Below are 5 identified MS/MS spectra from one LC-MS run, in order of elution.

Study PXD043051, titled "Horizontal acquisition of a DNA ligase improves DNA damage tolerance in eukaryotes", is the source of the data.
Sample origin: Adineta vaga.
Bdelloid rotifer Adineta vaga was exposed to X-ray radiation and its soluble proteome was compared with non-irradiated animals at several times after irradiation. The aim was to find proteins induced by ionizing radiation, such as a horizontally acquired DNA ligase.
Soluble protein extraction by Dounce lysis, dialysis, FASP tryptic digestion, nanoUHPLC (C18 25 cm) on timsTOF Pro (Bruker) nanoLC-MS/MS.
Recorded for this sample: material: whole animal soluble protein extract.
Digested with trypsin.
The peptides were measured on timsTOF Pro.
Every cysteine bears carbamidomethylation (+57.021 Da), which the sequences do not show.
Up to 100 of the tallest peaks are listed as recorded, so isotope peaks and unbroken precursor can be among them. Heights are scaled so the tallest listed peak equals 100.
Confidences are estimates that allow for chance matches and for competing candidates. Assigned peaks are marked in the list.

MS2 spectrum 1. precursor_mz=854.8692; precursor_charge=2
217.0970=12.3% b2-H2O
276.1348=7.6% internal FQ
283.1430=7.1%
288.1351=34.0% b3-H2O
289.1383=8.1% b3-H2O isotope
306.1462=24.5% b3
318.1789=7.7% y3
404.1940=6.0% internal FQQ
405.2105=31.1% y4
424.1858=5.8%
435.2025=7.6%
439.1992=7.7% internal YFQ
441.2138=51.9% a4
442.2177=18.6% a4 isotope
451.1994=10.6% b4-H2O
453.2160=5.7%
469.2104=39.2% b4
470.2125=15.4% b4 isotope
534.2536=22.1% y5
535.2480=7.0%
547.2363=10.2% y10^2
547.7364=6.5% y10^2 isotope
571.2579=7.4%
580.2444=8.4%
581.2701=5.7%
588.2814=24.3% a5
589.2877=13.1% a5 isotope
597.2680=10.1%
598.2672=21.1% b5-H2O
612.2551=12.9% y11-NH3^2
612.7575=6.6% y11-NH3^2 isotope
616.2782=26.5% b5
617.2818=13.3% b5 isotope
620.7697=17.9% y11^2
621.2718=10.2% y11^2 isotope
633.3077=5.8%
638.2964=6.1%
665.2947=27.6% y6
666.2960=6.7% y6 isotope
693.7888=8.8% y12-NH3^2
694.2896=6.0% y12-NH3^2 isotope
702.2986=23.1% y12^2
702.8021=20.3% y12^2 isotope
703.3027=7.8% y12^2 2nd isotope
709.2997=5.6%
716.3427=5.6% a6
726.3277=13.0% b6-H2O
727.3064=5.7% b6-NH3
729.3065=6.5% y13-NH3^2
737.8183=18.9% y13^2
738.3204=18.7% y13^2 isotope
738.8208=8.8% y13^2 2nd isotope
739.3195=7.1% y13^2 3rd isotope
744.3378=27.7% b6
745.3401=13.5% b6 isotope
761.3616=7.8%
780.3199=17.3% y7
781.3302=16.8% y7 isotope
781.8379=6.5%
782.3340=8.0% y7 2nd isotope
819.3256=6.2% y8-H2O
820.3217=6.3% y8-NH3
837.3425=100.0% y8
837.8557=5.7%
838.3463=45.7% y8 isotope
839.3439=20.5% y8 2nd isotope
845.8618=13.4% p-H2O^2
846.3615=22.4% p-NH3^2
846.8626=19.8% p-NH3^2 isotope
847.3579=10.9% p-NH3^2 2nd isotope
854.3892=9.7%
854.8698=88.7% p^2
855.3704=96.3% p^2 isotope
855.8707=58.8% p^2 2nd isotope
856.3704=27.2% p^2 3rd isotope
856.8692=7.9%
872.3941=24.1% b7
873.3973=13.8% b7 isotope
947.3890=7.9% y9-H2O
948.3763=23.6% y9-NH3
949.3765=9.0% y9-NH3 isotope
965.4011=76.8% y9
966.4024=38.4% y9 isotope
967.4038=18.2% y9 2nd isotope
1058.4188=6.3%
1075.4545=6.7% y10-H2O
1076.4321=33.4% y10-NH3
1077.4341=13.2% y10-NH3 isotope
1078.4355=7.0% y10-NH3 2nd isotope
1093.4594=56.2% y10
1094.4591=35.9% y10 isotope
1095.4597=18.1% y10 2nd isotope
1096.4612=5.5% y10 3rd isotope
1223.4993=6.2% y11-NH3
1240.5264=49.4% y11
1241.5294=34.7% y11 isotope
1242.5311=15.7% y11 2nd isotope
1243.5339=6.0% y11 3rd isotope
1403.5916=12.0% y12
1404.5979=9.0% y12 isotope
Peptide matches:
1. FSAYFQQGDMESNGK, probability 0.99
Chemical formula: C74H105N19O26S
Bonds covered: 11 of 14
Residues the ladder does not order: F1-S2, N13-K15

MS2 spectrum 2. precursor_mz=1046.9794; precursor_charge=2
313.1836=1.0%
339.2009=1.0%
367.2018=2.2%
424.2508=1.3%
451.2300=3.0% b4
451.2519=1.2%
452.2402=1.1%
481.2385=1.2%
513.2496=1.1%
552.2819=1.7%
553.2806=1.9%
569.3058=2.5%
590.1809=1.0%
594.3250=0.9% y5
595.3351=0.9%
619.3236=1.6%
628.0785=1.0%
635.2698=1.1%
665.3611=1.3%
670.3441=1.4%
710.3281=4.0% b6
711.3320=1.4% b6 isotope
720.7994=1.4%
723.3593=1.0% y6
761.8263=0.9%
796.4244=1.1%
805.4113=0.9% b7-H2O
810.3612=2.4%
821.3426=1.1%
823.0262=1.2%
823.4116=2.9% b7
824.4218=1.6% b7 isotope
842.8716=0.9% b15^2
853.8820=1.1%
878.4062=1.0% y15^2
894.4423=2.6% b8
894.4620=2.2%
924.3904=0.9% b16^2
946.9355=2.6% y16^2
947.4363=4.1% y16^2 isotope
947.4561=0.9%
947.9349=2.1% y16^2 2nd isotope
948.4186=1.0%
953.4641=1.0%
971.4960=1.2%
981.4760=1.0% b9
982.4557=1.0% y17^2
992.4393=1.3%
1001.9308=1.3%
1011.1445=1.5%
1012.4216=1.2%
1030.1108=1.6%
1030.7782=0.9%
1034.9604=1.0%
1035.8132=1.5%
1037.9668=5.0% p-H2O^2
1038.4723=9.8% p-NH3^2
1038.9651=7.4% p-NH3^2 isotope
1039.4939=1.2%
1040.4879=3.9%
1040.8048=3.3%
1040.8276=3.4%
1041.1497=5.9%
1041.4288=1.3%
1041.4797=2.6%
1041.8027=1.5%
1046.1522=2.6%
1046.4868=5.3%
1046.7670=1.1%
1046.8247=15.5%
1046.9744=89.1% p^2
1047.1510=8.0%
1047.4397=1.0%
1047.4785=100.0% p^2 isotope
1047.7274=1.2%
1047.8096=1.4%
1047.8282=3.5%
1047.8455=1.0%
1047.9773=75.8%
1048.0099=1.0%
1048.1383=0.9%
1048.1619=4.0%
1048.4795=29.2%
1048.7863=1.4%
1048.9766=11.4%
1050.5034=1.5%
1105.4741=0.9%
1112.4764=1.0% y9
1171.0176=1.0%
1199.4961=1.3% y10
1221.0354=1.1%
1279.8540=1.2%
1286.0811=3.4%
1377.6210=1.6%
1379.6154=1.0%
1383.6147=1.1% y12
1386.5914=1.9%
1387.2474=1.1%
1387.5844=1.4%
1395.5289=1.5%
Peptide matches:
1. EAHLCVLASNCDEANYVK, probability 0.99
Chemical formula: C87H137N25O31S2
Bonds covered: 12 of 17
Residues the ladder does not order: C5-V6, N10-D12, A14-N15, V17-K18

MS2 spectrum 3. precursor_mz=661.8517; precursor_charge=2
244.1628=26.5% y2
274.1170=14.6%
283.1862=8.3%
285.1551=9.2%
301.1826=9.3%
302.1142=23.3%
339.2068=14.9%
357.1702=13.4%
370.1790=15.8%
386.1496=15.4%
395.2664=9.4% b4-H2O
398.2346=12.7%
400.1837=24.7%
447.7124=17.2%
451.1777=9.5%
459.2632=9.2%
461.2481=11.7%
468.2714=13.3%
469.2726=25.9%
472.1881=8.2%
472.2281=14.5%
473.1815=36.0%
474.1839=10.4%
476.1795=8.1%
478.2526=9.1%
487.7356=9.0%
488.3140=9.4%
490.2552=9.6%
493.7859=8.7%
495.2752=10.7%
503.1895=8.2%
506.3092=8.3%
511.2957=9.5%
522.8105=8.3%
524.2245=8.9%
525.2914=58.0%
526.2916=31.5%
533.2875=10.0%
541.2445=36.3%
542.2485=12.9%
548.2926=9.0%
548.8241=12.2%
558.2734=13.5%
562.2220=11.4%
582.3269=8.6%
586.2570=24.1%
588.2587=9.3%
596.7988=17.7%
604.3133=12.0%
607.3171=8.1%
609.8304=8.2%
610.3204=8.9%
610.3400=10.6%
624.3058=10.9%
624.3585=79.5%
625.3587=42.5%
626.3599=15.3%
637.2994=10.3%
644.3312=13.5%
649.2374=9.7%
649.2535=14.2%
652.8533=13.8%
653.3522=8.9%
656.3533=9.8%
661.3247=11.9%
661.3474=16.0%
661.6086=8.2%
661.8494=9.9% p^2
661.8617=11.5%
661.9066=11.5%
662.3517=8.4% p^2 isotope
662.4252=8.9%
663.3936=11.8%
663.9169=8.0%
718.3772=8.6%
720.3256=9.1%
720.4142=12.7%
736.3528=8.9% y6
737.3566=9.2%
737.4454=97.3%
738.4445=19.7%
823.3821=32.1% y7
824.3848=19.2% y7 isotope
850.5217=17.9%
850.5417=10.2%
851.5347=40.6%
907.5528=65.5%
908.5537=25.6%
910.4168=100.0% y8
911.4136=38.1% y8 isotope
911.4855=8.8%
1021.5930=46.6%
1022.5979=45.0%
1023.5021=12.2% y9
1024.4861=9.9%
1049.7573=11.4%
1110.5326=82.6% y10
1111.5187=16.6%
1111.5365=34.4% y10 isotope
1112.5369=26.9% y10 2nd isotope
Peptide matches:
1. LVSISSFESEPK, probability 0.99
Chemical formula: C59H95N13O21
Bonds covered: 6 of 11
From protein: Small ribosomal subunit protein mS26 (EDS130_LOCUS20680, A0A814Q405)
Residues the ladder does not order: L1-V2, F7-E10, P11-K12

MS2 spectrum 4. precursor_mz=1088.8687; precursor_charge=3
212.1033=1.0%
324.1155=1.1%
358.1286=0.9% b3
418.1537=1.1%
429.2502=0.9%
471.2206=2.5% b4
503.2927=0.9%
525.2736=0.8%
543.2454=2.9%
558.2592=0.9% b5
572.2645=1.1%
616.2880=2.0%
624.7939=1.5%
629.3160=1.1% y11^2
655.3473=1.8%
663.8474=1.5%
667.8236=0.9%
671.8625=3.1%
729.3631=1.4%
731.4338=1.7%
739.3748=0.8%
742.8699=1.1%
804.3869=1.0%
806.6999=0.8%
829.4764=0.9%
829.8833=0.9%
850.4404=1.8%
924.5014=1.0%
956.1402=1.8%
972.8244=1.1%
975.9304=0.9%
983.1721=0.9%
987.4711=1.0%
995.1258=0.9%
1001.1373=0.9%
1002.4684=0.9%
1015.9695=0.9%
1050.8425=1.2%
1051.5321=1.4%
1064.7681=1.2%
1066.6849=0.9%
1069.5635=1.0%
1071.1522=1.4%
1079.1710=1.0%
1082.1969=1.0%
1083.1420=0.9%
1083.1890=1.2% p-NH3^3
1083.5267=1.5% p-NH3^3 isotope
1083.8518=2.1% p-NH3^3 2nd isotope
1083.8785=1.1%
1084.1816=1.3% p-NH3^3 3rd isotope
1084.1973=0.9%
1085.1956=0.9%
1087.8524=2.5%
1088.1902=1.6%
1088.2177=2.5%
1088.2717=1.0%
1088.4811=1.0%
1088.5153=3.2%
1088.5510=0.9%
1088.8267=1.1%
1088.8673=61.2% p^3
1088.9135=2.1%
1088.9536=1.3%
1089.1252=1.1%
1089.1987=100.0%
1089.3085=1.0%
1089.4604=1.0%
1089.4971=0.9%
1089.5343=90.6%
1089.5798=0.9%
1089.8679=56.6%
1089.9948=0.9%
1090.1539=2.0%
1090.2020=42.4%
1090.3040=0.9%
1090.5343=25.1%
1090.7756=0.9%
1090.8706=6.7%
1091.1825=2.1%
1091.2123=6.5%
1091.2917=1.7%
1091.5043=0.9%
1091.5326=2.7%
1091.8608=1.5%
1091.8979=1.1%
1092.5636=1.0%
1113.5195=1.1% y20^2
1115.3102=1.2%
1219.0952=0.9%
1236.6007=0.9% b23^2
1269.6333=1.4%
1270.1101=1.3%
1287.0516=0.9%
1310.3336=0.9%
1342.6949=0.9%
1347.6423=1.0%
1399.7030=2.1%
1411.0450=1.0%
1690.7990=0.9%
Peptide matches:
1. NDQLSGITPLHFACGIGPEHLVDETTDTVK, probability 0.90
Chemical formula: C141H222N38O49S
Bonds covered: 6 of 29
Residues the ladder does not order: N1-Q3, G6-L10, H11-E19, H20-D23, E24-K30

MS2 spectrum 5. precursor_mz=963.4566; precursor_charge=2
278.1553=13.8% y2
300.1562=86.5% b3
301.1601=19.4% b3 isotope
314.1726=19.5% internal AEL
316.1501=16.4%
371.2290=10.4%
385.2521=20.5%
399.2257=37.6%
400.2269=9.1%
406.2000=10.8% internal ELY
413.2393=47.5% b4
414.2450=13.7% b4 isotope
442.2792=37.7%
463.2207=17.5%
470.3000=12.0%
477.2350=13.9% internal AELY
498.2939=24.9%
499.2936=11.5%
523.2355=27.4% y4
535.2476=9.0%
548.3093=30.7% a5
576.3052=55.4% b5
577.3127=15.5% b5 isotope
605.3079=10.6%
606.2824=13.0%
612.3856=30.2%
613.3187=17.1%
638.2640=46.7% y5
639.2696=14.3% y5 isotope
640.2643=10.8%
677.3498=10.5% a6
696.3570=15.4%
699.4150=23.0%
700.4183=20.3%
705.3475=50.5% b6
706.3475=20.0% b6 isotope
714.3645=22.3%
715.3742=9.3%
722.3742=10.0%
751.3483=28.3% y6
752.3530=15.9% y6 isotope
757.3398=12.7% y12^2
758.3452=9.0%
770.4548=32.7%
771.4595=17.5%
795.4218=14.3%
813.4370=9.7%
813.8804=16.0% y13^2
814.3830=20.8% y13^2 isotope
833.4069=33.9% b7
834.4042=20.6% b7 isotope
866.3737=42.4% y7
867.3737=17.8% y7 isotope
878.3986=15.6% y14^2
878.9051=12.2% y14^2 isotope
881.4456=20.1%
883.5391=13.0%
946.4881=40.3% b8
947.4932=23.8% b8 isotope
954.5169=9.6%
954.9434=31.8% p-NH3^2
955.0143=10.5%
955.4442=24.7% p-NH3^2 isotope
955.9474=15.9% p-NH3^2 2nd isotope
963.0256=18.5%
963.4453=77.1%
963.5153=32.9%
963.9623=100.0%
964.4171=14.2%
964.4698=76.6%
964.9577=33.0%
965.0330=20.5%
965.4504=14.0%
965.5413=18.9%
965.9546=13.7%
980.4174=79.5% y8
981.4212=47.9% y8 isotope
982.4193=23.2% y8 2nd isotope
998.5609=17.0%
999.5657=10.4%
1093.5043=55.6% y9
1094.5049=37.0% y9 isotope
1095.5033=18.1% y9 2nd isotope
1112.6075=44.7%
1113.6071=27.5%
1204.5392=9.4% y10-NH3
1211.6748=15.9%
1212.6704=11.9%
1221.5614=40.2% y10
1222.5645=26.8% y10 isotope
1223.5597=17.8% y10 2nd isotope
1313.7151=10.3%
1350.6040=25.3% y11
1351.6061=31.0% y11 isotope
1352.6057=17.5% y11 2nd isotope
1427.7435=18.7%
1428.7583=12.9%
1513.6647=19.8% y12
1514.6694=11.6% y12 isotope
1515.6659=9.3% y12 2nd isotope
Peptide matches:
1. VAELYEQLNDLDNMMK, probability 0.99
Chemical formula: C82H132N20O29S2
Bonds covered: 12 of 15
Residues the ladder does not order: V1-A2, N13-M14, M15-K16